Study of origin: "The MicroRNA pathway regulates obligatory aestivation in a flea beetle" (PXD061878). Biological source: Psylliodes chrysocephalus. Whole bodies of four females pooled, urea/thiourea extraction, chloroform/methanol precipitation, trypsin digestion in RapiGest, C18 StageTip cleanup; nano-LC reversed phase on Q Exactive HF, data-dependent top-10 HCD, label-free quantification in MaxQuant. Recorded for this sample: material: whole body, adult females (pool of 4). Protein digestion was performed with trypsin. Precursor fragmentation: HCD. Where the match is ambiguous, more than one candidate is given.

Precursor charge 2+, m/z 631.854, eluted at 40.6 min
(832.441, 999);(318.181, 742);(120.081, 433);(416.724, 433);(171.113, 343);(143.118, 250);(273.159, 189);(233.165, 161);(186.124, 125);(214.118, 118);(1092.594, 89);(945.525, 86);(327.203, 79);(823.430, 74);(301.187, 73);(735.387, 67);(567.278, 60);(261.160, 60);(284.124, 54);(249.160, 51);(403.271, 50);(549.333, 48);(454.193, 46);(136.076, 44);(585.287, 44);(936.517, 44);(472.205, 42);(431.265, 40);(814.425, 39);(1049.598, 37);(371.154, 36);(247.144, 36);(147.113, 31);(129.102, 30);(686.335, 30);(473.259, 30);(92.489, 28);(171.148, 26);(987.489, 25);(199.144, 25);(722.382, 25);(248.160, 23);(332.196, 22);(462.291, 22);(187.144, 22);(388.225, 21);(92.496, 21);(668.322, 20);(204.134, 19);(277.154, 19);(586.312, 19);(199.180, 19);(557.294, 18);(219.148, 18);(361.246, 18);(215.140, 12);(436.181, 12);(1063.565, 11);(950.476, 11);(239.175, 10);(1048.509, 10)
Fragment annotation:
147.11: y1 +K
248.16: y2 +T
361.25: y3 +I
462.29: y4 +T
735.39: y7 +GES
832.44: y8 +P
416.72: y8^2
945.53: y9 +L
1092.59: y10 +F
171.11: b2 +AV
318.18: b3 +F
431.27: b4 +L
129.10: y1-H2O
814.43: y8-H2O
143.12: a2
403.27: a4
187.14: internal TI-CO
215.14: internal TI
219.15: internal VF-CO
233.17: internal FL-CO
247.14: internal VF
261.16: internal FL
284.12: internal PGE
371.15: internal PGES
472.21: internal PGEST
585.29: internal PGESTI
120.08: immonium F
Peptide candidates:
  AVFLPGESTITK (0.99)
Mods: none
Matched intensity: 75%
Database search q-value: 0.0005
Observed mass: 1261.693 Da
Order not fixed by the main ion series: A1-V2, G6-S8